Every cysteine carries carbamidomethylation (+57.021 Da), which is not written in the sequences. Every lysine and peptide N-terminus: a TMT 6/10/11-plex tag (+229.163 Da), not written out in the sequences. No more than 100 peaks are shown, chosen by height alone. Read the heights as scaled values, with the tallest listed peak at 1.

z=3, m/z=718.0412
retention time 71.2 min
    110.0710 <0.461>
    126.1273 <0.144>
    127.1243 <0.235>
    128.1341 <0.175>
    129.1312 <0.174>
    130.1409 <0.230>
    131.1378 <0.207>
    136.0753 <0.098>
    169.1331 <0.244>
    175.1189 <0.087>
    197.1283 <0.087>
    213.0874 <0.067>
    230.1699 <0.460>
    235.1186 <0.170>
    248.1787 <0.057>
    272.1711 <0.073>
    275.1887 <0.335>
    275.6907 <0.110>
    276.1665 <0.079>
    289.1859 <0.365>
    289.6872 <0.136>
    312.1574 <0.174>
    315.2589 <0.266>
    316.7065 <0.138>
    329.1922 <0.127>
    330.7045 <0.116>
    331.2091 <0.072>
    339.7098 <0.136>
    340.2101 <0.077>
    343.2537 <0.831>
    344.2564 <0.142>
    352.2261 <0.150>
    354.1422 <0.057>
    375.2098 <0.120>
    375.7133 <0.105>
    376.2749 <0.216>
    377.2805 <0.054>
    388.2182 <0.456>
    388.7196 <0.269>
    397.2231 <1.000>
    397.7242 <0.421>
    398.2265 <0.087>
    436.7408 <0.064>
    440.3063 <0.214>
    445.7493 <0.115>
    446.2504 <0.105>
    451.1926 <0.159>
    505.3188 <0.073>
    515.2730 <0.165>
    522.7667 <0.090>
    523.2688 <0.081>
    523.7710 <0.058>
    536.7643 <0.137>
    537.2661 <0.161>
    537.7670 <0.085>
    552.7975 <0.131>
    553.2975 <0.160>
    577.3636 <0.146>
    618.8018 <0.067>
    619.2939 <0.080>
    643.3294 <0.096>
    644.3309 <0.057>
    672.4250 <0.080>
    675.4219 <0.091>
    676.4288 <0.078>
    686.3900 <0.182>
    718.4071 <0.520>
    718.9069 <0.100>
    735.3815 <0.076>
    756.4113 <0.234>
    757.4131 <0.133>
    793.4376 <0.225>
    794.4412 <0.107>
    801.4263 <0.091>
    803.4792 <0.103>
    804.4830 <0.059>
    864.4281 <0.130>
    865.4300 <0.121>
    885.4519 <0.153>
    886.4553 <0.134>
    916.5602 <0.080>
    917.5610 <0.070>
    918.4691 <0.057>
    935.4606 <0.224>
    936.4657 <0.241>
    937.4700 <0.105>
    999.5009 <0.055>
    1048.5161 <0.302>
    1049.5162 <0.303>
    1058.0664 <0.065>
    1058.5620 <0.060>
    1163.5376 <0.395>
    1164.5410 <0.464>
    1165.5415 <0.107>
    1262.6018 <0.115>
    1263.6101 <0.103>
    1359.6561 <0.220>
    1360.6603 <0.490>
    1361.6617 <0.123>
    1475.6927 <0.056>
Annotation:
175.1189,y1
272.1711,y2
329.1922,y3
515.2730,y4
643.3294,y5
756.4113,y6
885.4519,y7
1048.5161,y8
1163.5376,y9
1262.6018,y10
1359.6561,y11
343.2537,b1
440.3063,b2
577.3636,b3
289.1859,b3^2
339.7098,b4^2
793.4376,b5
397.2231,b5^2
445.7493,b6^2
552.7975,b8^2
330.7045,b4-H2O^2
388.2182,b5-H2O^2
436.7408,b6-H2O^2
315.2589,a1
169.1331,int. PV-CO
197.1283,int. PV
213.0874,int. DP
235.1186,int. PH
312.1574,int. DPV
354.1422,int. HTD
451.1926,int. PHTD
110.0710,H immonium
136.0753,Y immonium
230.1699,whole tag
126.1273,reporter
127.1243,reporter
128.1341,reporter
129.1312,reporter
130.1409,reporter
131.1378,reporter
289.6872,b3^2 isotope
331.2091,b4-H2O^2 isotope
340.2101,b4^2 isotope
344.2564,b1 isotope
388.7196,b5-H2O^2 isotope
397.7242,b5^2 isotope
398.2265,b5^2 2nd isotope
446.2504,b6^2 isotope
553.2975,b8^2 isotope
644.3309,y5 isotope
757.4131,y6 isotope
794.4412,b5 isotope
886.4553,y7 isotope
1049.5162,y8 isotope
1164.5410,y9 isotope
1165.5415,y9 2nd isotope
1263.6101,y10 isotope
First choice: IPHTDPVDYELQWGPR
Confidence in the match: 0.99
Could also be: none close
Mods: only the fixed ones
Mass error: +3.1 ppm
Bond coverage: 15 of 15
Protein match: Non-structural maintenance of chromosomes element 3 homolog (Nsmce3, Q9CPR8)
Position in protein: 212-227
Organism: Mus musculus
Residues the ladder does not order: none

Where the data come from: Organisms in this study: Homo sapiens and Mus musculus. Conditions of this sample: method: TMT isobaric labelling, high pH reversed-phase fractionation, nanoLC-MS/MS DDA; fraction: fraction 11. The proteins were cleaved with trypsin. The spectra were recorded with HCD fragmentation.